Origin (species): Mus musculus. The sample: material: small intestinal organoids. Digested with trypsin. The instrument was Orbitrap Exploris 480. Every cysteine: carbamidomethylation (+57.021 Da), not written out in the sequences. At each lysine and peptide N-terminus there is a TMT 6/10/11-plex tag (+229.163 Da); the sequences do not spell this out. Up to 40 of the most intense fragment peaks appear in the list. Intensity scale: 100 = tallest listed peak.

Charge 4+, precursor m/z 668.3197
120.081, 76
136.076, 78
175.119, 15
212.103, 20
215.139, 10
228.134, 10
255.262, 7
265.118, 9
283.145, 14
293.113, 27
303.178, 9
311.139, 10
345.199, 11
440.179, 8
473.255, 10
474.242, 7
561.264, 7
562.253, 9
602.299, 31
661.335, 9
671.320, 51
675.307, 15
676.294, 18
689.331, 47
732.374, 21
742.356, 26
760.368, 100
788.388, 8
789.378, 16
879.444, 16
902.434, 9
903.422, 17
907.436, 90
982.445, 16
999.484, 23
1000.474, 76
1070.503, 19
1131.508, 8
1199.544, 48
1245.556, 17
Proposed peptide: DQQ(deam)SAFYEILNMPN(deam)LNEEQR, outside chance, 30%; or DQQ(deam)SAFYEILNMPNLN(deam)EEQR, outside chance, 25%; or DQ(deam)QSAFYEILNMPN(deam)LNEEQR, outside chance, 15%; or DQ(deam)QSAFYEILNMPNLN(deam)EEQR, outside chance, 15%
Protein's organism: Staphylococcus aureus
Measured neutral mass: 2669.250 Da
Fragment matches, taking the likeliest candidate: F immonium at 120.081, Y immonium at 136.076, y1 at 175.119, int. LN at 228.134, int. YE-CO at 265.118, int. FY-CO at 283.145, int. YE at 293.113, y2 at 303.178, int. FY at 311.139, b1 at 345.199, int. FYE at 440.179, b2 at 473.255, y4 at 561.264, b3 at 602.299, a4 at 661.335, b4-H2O at 671.320, y5 at 675.307, b4 at 689.331, a5 at 732.374, b5-H2O at 742.356, b5 at 760.368, y6 at 788.388, a6 at 879.444, y7 at 903.422, b6 at 907.436, y8 at 1000.474, b7 at 1070.503, y9 at 1131.508, b8 at 1199.544, y10 at 1245.556